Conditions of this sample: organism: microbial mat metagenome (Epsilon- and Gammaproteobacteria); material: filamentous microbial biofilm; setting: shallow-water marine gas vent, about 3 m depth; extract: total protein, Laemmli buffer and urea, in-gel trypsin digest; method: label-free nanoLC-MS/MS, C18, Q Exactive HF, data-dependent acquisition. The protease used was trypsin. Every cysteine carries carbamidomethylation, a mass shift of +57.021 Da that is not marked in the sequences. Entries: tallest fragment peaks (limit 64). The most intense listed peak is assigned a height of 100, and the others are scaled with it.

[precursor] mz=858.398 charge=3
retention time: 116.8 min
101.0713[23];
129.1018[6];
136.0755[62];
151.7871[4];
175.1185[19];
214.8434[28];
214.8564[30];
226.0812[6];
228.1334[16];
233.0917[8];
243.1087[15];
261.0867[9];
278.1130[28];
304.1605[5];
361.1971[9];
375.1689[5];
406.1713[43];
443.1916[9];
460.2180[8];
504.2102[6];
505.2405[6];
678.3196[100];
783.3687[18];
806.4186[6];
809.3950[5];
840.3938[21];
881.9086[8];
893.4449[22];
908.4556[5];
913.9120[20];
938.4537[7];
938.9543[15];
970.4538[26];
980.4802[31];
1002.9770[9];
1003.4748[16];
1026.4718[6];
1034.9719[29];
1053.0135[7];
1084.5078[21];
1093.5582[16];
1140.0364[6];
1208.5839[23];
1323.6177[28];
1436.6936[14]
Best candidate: YNQVEM(+15.99)LNQIDDLSSKPNYER as its M+1 isotope [strong]
Modified residues: oxidation on M6
Molecular formula: C109H170N30O40S
Theoretical neutral mass: 2571.1911 Da
Explained intensity: 59%
Measured neutral mass: 2572.172 Da (M+1 peak)
Fragment ions: 101.0713: imm(Q) | 136.0755: imm(Y) | 175.1185: y1 | 228.1334: int QV | 243.1087: int NQ | 261.0867: b2-NH3 | 278.1130: b2 | 304.1605: y2 | 375.1689: int M(+15.99)LN | 406.1713: b3 | 504.2102: int QVEM(+15.99) | 505.2405: b4 | 678.3196: y5 | 806.4186: y6 | 893.4449: y7 | 980.4802: y8 | 1093.5582: y9 | 1208.5839: y10 | 1323.6177: y11 | 1436.6936: y12